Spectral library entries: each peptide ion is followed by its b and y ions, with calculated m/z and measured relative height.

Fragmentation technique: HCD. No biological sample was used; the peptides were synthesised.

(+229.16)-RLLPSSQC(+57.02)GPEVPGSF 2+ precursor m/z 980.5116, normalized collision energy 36
166.086, 600 (y1); 253.118, 1000 (y2); 310.140, 400 (y3)
386.271, 500 (b1); 407.193, 3601 (y4); 499.355, 400 (b2)
506.261, 300 (y5); 586.326, 800 (b8++); 612.439, 1500 (b3)
614.837, 1801 (b9++); 663.364, 600 (b10++); 727.885, 10000 (b11++)
777.419, 1801 (b12++); 796.524, 200 (b5); 825.945, 200 (b13++)
854.456, 200 (b14++); 883.556, 300 (b6); 897.972, 100 (b15++)
1011.615, 600 (b7); 1171.646, 400 (b8); 1228.667, 1100 (b9)
1454.762, 3999 (b11); 1553.831, 1000 (b12)

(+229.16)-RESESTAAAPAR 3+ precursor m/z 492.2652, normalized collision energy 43
172.108, 800 (y3++); 175.119, 10000 (y1); 193.639, 700 (b1++)
258.161, 1100 (b2++); 301.677, 600 (b3++); 343.209, 4099 (y3)
366.198, 2000 (b4++); 409.714, 900 (b5++); 414.246, 2700 (y4)
460.238, 2100 (b6++); 485.283, 4399 (y5); 495.756, 6001 (b7++)
531.275, 6099 (b8++); 556.320, 3501 (y6); 566.793, 1300 (b9++)
657.368, 1200 (y7); 731.389, 700 (b4); 744.400, 1700 (y8)

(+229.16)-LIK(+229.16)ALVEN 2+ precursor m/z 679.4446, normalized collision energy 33
133.061, 300 (y1); 262.103, 400 (y2); 343.254, 2000 (b1)
361.172, 200 (y3); 442.820, 2000 (b4++); 456.338, 1100 (b2)
499.362, 7998 (b5++); 548.897, 8301 (b6++); 613.418, 10000 (b7++)
813.596, 300 (b3); 884.633, 300 (b4); 902.551, 800 (y6)
997.717, 500 (b5); 1015.635, 1100 (y7); 1096.786, 300 (b6)

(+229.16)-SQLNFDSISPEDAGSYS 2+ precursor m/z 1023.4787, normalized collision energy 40
269.113, 1801 (y2); 317.202, 2700 (b1); 413.167, 2000 (y4)
445.261, 7402 (b2); 558.345, 5200 (b3); 672.388, 7798 (b4)
819.456, 2300 (b5); 934.483, 10000 (b6); 1021.515, 6299 (b7)
1134.599, 1300 (b8); 1221.631, 1300 (b9)

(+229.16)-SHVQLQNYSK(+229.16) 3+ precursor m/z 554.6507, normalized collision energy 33
227.634, 263 (b2++); 277.168, 658 (b3++); 341.198, 10000 (b4++)
376.276, 1578 (y1); 397.740, 2500 (b5++); 454.261, 3816 (b2)
461.769, 1578 (b6++); 463.308, 5659 (y2); 518.790, 1710 (b7++)
553.330, 4211 (b3); 626.371, 2632 (y3); 681.388, 2500 (b4)
740.414, 4211 (y4); 794.472, 921 (b5); 868.473, 1578 (y5)
981.557, 658 (y6)

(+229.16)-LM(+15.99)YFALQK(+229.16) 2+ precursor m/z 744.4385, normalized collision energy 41
343.254, 10000 (b1); 376.276, 8301 (y1); 490.290, 1700 (b2)
504.334, 5698 (y2); 617.418, 4800 (y3); 653.353, 800 (b3)
688.456, 3501 (y4); 800.421, 900 (b4); 835.524, 3000 (y5)
871.459, 500 (b5); 998.587, 1801 (y6)

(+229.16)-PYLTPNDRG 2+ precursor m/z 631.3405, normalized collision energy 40
232.140, 10000 (y2); 327.223, 300 (b1); 347.167, 600 (y3)
490.286, 5400 (b2); 558.263, 3301 (y5); 593.825, 400 (b8++)
603.370, 5498 (b3); 659.311, 1500 (y6); 704.418, 5000 (b4)
772.395, 1400 (y7); 915.514, 300 (b6); 935.458, 1000 (y8)
1030.541, 800 (b7)